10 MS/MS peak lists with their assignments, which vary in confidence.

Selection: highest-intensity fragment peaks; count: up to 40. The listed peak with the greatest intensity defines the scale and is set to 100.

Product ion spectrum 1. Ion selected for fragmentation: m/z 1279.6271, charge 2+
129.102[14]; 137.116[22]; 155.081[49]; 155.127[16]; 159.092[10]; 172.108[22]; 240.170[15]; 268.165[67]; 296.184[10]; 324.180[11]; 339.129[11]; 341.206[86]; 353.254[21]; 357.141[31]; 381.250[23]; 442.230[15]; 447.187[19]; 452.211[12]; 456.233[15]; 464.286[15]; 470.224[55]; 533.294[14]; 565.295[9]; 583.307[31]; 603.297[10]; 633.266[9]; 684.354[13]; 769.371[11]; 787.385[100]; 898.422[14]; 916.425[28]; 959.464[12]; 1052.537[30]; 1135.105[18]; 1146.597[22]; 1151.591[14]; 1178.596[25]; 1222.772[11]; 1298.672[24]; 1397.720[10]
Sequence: SDPGLLTNTM[+15.9949]DVFVK[+8.0142]EPSFDWK[+8.0142]
Conf.: firm
Not ruled out: n/a
Elemental formula: C103[13C]12H172N22[15N]4O37S | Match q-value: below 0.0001 | Protein: DNA-dependent protein kinase catalytic subunit (PRKDC, P78527) | Residues whose order the peaks leave open: S1-D2, P3-G4, N8-V12, F13-V14, P17-S18
Assigned peaks:
y1-H2O 137.12
internal-PG 155.08
y1 155.13
W immonium 159.09
internal-PGL 268.17
y2-NH3 324.18
b4-H2O 339.13
y2 341.21
b4 357.14
internal-PGLL 381.25
a5 442.23
internal-PSFD 447.19
b5-H2O 452.21
y3 456.23
b5 470.22
b6-H2O 565.30
b6 583.31
y4 603.30
internal-PSFDW 633.27
b7 684.35
y6-H2O 769.37
y6 787.39
y7-H2O 898.42
y7 916.43
y8 1052.54
y20-CH4SO 2+ 1146.60
y20 2+ 1178.60
y10 1298.67

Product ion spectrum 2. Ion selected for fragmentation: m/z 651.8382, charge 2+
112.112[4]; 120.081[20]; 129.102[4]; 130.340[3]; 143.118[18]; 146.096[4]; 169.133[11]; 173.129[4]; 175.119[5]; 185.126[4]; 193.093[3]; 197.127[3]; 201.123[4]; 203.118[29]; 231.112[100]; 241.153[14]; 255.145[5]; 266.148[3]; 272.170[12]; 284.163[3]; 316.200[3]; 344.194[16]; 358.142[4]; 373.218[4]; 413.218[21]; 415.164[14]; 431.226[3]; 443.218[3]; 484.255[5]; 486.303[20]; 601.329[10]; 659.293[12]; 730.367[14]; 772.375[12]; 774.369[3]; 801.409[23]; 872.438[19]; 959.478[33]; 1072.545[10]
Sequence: [+26.0157]-FGLSAAEDITPR
Conf.: good
Not ruled out: n/a
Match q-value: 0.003 | Protein: Protein PAXX (PAXX, Q9BUH6) | Residues whose order the peaks leave open: F1-G2
Assigned peaks:
F immonium 120.08
a1 146.10
internal-LS-CO 173.13
y1 175.12
internal-LS 201.12
a2 203.12
b2 231.11
y2-NH3 255.15
y2 272.17
a3 316.20
b3 344.19
y3 373.22
b4-H2O 413.22
b4 431.23
b5-H2O 484.26
y4 486.30
y5 601.33
y6 730.37
y7 801.41
y8 872.44
y9 959.48
y10 1072.55

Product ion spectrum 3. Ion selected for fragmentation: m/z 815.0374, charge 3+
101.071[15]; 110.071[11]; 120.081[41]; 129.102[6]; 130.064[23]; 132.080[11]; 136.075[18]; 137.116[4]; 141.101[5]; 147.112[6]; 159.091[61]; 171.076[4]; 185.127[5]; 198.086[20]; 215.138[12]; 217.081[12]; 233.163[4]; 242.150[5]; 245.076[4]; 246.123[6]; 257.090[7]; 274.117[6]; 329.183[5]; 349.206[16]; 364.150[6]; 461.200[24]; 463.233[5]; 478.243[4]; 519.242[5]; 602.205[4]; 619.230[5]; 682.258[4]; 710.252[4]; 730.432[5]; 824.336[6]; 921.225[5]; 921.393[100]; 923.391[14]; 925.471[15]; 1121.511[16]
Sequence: WSTDEVSEFIQSLPGC[+57.0215]EEHGK[+8.0142]
Conf.: good
Not ruled out: n/a
Elemental formula: C99[13C]6H155N25[15N]2O38S | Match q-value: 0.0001 | Protein: Lethal(3)malignant brain tumor-like protein 3 (L3MBTL3, Q96JM7) | Residues whose order the peaks leave open: W1-S2, T3-E5, V6-Q11, S12-L13, G15-E17, H19-K21
Assigned peaks:
Q immonium 101.07
H immonium 110.07
F immonium 120.08
y1-H2O 137.12
W immonium 159.09
internal-TD 217.08
internal-IQ 242.15
internal-DE 245.08
a2 246.12
b2 274.12
internal-IQS 329.18
y3 349.21
internal-SEF 364.15
y8 2+ 461.20
y4 478.24
b5 619.23
internal-PGC[+57.0215]EEH 710.25
y7 824.34
y8 921.39
y10 1121.51

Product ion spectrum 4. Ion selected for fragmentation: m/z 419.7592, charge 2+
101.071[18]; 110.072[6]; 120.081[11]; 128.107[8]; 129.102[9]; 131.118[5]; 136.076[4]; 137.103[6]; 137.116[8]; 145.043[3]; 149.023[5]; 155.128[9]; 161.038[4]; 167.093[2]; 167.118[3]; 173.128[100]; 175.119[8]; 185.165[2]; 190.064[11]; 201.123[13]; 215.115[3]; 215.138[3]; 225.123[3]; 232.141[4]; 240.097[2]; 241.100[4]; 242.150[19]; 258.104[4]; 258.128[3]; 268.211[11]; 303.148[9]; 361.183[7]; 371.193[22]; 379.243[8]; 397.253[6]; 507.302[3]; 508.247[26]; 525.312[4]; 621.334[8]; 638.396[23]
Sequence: TVLQEIK[+8.0142]
Conf.: firm
Not ruled out: n/a
Elemental formula: C31[13C]6H67N7[15N]2O12 | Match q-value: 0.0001 | Residues whose order the peaks leave open: T1-V2
Assigned peaks:
Q immonium 101.07
y1-H2O 137.12
y1 155.13
a2 173.13
b2 201.12
internal-LQ 242.15
y2 268.21
internal-LQE 371.19
y3-H2O 379.24
y3 397.25
y4-H2O 507.30
y4 525.31
y5 638.40

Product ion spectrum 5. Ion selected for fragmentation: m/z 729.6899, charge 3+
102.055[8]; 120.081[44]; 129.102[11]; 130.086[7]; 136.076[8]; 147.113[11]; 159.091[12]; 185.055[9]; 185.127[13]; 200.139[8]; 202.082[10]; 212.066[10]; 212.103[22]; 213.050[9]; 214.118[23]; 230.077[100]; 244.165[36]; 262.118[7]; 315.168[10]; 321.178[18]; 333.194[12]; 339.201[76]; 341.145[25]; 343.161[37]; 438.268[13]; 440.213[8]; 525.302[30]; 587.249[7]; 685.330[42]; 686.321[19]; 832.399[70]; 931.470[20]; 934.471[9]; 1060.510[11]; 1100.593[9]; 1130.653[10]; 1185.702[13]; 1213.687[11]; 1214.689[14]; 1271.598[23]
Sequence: DNLFGGVVNPNEVFC[+57.0215]SVPGR[+10.0083]
Conf.: firm
Not ruled out: n/a
Elemental formula: C89[13C]6H145N23[15N]4O30S | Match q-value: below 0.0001 | Protein: Transcription factor AP-2-alpha (TFAP2A, P05549) | Residues whose order the peaks leave open: D1-N2, F4-N9, P10-N11, P18-G19
Assigned peaks:
E immonium 102.06
F immonium 120.08
y1 185.13
a2 202.08
b2-H2O 212.07
internal-NP 212.10
b2-NH3 213.05
internal-VN 214.12
b2 230.08
internal-FGG 262.12
a3 315.17
y3 339.20
internal-PNE 341.15
b3 343.16
y4 438.27
internal-PNEV 440.21
y5 525.30
b6-NH3 587.25
y6 685.33
y7 832.40
y8 931.47
y9 1060.51
y11 1271.60

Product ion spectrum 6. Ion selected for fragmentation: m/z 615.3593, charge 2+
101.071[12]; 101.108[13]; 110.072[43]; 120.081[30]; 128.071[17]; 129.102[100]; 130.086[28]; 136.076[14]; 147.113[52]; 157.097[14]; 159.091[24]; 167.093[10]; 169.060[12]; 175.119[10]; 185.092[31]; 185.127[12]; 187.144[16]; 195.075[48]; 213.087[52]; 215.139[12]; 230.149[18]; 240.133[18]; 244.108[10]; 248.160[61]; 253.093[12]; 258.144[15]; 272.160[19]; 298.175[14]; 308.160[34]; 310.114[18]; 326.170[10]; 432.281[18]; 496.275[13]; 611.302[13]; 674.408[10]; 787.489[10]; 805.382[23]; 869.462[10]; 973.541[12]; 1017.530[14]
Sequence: KQE[+57.0215]LLEALTK
Conf.: fair
Not ruled out: n/a
Assigned peaks:
Q immonium 101.07
a1 101.11
y1-H2O 129.10
y1-NH3 130.09
y1 147.11
y2-H2O 230.15
b2-NH3 240.13
y2 248.16
y5-H2O 2+ 272.16
y4 432.28
y6 674.41
y7 787.49
b7 869.46

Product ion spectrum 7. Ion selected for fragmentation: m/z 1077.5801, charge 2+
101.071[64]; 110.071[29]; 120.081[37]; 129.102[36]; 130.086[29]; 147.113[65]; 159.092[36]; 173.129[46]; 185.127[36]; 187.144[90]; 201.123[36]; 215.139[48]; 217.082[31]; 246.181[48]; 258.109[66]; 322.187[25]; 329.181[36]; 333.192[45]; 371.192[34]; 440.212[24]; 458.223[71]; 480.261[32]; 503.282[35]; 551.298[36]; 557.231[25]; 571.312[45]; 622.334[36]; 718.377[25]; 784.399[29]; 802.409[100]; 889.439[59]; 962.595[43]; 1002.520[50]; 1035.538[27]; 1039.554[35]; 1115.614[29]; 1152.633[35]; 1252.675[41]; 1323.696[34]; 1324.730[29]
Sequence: SLQELFLAHILSPW[+15.9949]GAEVK
Conf.: fair
Not ruled out: SLQELFLAHILSP[+15.9949]WGAEVK [speculative]
Assigned peaks (top candidate):
Q immonium 101.07
H immonium 110.07
F immonium 120.08
y1-H2O 129.10
y1-NH3 130.09
y1 147.11
W immonium 159.09
a2 173.13
internal-LA 185.13
b2 201.12
y2 246.18
internal-QE 258.11
internal-LAH 322.19
b3 329.18
internal-LQE 371.19
b4-H2O 440.21
b4 458.22
y5 503.28
b5 571.31
b6 718.38
y7-H2O 784.40
y7 802.41
y8 889.44
y9 1002.52
b9 1039.55
y10 1115.61
b10 1152.63
y11 1252.68
y12 1323.70

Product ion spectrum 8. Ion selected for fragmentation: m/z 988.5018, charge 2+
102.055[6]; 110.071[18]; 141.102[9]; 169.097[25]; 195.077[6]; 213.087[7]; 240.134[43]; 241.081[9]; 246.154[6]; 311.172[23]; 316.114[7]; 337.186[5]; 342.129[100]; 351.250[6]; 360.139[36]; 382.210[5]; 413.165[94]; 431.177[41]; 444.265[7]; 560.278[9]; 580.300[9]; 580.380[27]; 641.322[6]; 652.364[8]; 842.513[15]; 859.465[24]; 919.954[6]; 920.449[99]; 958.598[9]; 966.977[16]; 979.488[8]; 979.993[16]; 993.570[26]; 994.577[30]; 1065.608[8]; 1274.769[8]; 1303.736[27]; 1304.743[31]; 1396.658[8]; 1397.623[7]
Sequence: DPEAC[+57.0215]EK[+8.0142]LEATM[+15.9949]LR[+10.0083]LR[+10.0083]
Conf.: speculative
Not ruled out: n/a
Assigned peaks:
E immonium 102.06
b2-H2O 195.08
b2 213.09
b3 342.13
b4 413.17
p-H2O 2+ 979.49
p-NH3 2+ 979.99
y10 1274.77

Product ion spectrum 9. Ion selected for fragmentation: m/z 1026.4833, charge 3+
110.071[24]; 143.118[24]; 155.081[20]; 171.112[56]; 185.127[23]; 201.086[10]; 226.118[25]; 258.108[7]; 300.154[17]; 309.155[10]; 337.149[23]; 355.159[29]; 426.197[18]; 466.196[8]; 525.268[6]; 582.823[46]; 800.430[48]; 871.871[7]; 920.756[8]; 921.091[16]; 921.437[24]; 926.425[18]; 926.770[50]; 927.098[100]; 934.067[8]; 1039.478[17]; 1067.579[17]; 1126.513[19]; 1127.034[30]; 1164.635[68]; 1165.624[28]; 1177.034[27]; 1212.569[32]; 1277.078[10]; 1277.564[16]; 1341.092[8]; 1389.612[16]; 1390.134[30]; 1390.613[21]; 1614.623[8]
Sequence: VAEPGAEATSSTGEESGSEHPPAVPMHNK[+8.0142]R[+10.0083]
Conf.: good
Not ruled out: n/a
Elemental formula: C114[13C]12H199N33[15N]6O48S | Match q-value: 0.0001 | Protein: Ribosomal RNA processing protein 1 homolog B (RRP1B, Q14684) | Residues whose order the peaks leave open: V1-A2, G5-A6, T12-H20, P22-V24, P25-K29
Assigned peaks:
H immonium 110.07
a2 143.12
internal-PG 155.08
b2 171.11
y1 185.13
internal-AE 201.09
internal-PGA 226.12
internal-GAE 258.11
b3 300.15
internal-AEPG 355.16
internal-PGAEA 426.20
b6 525.27
y10 2+ 582.82
y6 800.43
y19 2+ 1039.48
y9 1067.58
y21 2+ 1126.51
y10 1164.64
y22 2+ 1177.03
y23 2+ 1212.57
y24 2+ 1277.08
y26 2+ 1341.09
y27 2+ 1389.61

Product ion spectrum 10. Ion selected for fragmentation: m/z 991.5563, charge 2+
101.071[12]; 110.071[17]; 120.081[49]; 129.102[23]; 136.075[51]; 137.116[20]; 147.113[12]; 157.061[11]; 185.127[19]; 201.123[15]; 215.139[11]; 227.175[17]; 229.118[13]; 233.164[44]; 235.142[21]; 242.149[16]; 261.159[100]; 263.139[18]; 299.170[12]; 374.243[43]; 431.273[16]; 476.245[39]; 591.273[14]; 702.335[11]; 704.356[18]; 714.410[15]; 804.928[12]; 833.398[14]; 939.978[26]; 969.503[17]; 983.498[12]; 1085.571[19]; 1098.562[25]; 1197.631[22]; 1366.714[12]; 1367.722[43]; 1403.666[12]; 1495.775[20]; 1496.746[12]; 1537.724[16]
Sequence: FLLLQGLVEK[+8.0142]EIDYQR[+10.0083]
Conf.: firm
Not ruled out: n/a
Elemental formula: C79[13C]12H146N16[15N]6O26 | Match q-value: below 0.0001 | Protein: U3 small nucleolar RNA-associated protein 15 homolog (UTP15, Q8TED0) | Residues whose order the peaks leave open: F1-L2, G6-L7, Y14-Q15
Assigned peaks:
Q immonium 101.07
F immonium 120.08
Y immonium 136.08
y1 185.13
internal-VE-CO 201.12
internal-LL 227.18
internal-VE 229.12
a2 233.16
internal-LQ 242.15
b2 261.16
internal-LQG 299.17
b3 374.24
y3 476.25
y4 591.27
y5 704.36
y13 2+ 804.93
y6 833.40
y7 969.50
y8 1098.56
y9 1197.63
y11 1367.72
y12 1495.78

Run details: The sample is from Homo sapiens. Recorded for this sample: strain: HEK293T; material: nuclear extract pull-down; extract: mononucleosome pull-down, in-gel digest; bait: H2AK119ub1 mononucleosome and unmodified H2A mononucleosome mixed. Cleaved with trypsin. Tandem mass spectra were obtained on Q Exactive by means of HCD fragmentation.